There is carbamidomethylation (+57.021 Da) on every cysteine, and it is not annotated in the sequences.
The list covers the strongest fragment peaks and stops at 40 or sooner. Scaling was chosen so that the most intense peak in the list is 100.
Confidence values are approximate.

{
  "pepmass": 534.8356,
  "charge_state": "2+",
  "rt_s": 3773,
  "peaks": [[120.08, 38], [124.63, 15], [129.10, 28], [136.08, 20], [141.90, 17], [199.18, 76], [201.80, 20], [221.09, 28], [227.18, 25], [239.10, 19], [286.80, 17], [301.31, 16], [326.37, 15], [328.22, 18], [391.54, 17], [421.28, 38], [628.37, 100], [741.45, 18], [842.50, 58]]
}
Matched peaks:
| m/z | ion |
|---|---|
| 628.37 | y6 |
| 741.45 | y7 +I |
| 842.50 | y8 +T |
| 227.18 | b2 +IL |
| 328.22 | b3 +T |
| 129.10 | y1-H2O |
| 199.18 | a2 |
Candidates:
  ILTIPELAAK [highly likely, 85%]
Modifications: none
Chemical formula: C50H89N11O14
Theoretical neutral mass: 1067.6590 Da
Share of listed intensity explained: 55%
Backbone bonds with an ion: 3 of 9
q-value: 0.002
From protein: glycerophosphodiester phosphodiesterase (AO090001000113, Q2UP49)
Protein positions: 127-136
Neutral mass: 1067.657 Da
Order not shown by the fragments: P5-K10

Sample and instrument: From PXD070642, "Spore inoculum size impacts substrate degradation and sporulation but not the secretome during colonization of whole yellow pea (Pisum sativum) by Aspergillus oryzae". Species in the dataset: Lathyrus oleraceus and Aspergillus oryzae RIB40. Sample details: material: aqueous extract of colonized pea; time: 7 days; medium: whole yellow pea (solid-state fermentation). Digested with trypsin. Spectra from Orbitrap Exploris 480.